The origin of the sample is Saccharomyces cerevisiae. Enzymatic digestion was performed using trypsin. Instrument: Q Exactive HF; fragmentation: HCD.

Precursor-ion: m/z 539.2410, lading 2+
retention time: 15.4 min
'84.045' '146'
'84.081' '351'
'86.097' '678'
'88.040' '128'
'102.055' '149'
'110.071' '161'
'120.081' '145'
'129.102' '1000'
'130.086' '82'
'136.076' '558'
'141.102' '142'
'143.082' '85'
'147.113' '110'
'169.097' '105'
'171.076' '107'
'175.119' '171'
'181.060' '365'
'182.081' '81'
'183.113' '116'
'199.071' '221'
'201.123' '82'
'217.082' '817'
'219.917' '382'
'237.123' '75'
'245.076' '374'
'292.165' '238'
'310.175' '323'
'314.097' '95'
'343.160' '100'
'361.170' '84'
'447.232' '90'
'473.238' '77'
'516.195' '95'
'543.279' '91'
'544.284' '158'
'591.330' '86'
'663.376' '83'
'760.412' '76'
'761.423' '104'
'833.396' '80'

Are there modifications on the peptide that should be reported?
No, none.

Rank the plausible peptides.
DESTATYKY
Estimated probability: 0.98
Other contenders: none close

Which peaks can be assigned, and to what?
182.081: y1
310.175: y2
473.238: y3
833.396: y7
245.076: b2
292.165: y2-H2O
314.097: b3-H2O
88.040: a1
217.082: a2
361.170: internal-STAT
84.045: immonium E-H2O
84.081: immonium K-NH3
102.055: immonium E
136.076: immonium Y

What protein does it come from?
Cullin-8 (RTT101, P47050), residues 834 to 842.